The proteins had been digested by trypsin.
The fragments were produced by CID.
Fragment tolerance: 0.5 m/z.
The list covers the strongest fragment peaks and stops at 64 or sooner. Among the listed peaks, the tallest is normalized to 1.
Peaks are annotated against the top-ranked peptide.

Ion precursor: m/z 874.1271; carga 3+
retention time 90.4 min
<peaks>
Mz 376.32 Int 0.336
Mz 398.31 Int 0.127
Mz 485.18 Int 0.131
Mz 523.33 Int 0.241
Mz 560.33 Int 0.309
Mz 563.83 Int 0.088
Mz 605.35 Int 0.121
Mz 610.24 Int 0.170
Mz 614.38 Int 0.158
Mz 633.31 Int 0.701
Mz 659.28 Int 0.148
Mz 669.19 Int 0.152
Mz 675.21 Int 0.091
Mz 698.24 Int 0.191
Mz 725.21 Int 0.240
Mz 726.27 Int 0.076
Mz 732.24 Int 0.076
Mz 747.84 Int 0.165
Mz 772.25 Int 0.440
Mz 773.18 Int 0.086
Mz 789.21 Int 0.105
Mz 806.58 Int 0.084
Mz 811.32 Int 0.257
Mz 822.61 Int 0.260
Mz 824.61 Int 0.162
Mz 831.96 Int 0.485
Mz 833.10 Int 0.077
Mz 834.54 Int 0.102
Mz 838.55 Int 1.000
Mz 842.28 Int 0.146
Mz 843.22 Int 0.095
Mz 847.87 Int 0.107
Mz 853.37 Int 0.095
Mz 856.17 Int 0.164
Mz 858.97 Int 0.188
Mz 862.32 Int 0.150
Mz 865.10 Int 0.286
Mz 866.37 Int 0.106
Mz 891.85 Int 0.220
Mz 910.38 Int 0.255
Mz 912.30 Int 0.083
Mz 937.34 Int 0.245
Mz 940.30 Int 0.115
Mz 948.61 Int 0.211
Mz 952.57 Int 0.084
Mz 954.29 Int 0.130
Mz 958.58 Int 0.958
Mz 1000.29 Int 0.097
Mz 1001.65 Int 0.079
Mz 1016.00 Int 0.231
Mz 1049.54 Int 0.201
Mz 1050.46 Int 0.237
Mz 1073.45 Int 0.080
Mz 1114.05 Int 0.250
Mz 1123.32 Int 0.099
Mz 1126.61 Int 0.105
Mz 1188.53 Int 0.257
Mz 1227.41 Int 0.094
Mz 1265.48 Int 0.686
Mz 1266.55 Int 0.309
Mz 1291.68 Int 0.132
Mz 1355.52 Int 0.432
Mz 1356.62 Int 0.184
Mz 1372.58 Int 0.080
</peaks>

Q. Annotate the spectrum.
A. y(1) +K[+229.1629] (376.32), y(2) +F (523.33), y(3) +S (610.24), y(4) +D (725.21), y(5) +L (838.55), y(6) +V (937.34), y(9) +PC[+57.0215]A (1265.48), y(9)(2+) (633.31), y(11)(2+) +TQ (747.84), y(13)(2+) +PA (831.96), b(5) (659.28), b(6) +L (772.25), b(8) +VS (958.58), b(10) +PA (1126.61), b(10)(2+) (563.83), b(11) +T (1227.41), b(11)(2+) (614.38), b(12) +Q (1355.52), b(15)(2+) +PC[+57.0215]A (842.28), b(16)(2+) +V (891.85), b(17)(2+) +L (948.61), b(19)(2+) +DS (1049.54), b(7)-H2O (853.37), b(8)-H2O (940.30), b(11)-H2O(2+) (605.35), b(20)-H2O(2+) (1114.05), y(4) isotope (726.27), b(6) isotope (773.18), y(9) isotope (1266.55), b(12) isotope (1356.62)

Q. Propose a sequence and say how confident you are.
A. [+229.1629]-AADGDLVSPATQPC[+57.0215]AVLDSFK[+229.1629]
Confidence: 0.99

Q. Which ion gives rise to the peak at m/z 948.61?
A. The signal at m/z 948.61 corresponds to b(17)(2+), namely the first 17 residues (AADGDLVSPATQPCAVL), charge 2+.